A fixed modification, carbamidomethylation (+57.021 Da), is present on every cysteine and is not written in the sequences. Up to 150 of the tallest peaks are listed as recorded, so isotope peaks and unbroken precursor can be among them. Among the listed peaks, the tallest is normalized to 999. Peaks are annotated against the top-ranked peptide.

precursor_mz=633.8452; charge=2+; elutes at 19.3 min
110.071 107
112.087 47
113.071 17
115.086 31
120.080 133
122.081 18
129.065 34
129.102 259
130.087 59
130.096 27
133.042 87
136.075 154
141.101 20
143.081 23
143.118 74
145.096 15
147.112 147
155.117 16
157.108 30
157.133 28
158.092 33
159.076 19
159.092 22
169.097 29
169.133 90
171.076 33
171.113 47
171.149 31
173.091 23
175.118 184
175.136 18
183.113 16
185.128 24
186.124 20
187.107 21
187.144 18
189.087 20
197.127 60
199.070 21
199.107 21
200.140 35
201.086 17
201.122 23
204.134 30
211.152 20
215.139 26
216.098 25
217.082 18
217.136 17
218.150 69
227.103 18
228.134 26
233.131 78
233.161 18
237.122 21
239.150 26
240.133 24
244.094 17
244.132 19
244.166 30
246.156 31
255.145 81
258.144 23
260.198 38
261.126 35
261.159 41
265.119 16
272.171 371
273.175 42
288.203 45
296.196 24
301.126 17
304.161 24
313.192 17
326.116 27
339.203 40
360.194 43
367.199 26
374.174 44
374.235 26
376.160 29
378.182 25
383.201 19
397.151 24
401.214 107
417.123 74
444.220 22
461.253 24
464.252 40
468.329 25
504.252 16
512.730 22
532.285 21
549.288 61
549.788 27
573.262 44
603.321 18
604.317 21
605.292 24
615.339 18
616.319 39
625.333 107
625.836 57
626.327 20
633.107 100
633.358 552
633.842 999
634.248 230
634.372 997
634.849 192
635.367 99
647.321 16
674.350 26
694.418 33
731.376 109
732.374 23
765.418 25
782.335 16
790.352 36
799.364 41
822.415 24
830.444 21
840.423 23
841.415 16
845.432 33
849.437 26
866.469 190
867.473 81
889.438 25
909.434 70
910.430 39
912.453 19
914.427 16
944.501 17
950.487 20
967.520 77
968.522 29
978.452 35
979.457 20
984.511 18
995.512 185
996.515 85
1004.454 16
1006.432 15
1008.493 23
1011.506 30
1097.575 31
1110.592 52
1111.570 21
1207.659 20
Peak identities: 112.087 is imm R-NH3, 157.108 is y1-H2O, 158.092 is y1-NH3, 175.118 is y1, 239.150 is b2-NH3, 255.145 is y2-NH3, 272.171 is y2, 273.175 is y2 M+1, 339.203 is b6-NH3²⁺, 383.201 is y3-H2O, 401.214 is y3, 468.329 is b4, 573.262 is y5, 625.333 is parent-NH3²⁺, 625.836 is parent-NH3²⁺ M+1, 633.842 is parent²⁺, 694.418 is b6, 782.335 is y7-NH3, 799.364 is y7, 849.437 is b8-NH3, 866.469 is b8, 867.473 is b8 M+1, 912.453 is y8, 967.520 is a9, 968.522 is a9 M+1, 995.512 is b9, 996.515 is b9 M+1, 1011.506 is y9, 1110.592 is y10
Possible peptides:
1. RVVLPEGDEPR	0.99
PTMs: none | Formula: C54H91N17O18 | Intensity explained: 33% | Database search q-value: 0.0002 | Neutral mass: 1265.676 Da

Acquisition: Sample details: organism: human gut metagenome; material: feces (ex vivo cultured gut microbiota). Protein digestion was performed with trypsin. MS2 spectra: HCD, acquired on Orbitrap Exploris 480.